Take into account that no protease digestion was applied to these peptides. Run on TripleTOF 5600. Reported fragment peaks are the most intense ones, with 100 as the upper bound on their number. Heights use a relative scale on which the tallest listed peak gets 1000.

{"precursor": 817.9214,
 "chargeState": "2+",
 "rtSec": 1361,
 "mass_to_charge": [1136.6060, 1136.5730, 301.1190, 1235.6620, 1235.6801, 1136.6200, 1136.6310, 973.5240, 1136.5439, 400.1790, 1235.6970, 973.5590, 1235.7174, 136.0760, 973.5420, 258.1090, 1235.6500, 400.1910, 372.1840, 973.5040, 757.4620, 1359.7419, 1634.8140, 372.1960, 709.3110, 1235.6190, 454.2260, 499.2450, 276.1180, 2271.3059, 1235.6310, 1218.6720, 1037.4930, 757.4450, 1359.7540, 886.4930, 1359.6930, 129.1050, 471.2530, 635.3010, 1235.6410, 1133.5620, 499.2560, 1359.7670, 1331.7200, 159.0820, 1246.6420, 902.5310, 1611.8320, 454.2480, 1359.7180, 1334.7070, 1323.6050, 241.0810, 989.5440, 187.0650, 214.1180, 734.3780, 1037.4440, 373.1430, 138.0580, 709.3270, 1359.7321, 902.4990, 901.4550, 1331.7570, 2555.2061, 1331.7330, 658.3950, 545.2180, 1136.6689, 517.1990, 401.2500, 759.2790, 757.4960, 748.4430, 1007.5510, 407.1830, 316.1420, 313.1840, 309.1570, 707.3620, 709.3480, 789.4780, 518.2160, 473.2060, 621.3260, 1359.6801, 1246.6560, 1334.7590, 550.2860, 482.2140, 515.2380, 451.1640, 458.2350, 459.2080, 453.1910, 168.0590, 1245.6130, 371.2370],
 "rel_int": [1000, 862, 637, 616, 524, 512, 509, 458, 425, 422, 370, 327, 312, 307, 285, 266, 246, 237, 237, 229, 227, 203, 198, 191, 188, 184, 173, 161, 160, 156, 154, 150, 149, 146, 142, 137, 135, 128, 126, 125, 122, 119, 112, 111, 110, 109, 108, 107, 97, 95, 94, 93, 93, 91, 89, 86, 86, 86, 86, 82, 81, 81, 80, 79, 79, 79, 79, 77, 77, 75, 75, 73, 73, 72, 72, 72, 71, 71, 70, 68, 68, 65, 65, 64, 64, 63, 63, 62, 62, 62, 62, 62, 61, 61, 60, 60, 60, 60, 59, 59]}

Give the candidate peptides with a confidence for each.
1. GENVVYSEVRIIQE | firm

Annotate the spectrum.
276.1180  y2
658.3950  y5
757.4620  y6
886.4930  y7
973.5240  y8
1136.6060  y9
1235.6620  y10
1334.7070  y11
301.1190  b3
400.1790  b4
499.2560  b5
1133.5620  b10
1246.6420  b11
1359.7321  b12
258.1090  y2-H2O
471.2530  a5
1331.7330  a12
136.0760  imm. Y

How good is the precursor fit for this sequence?
By calculation the m/z is 817.9229, which means an error of -1.8 ppm.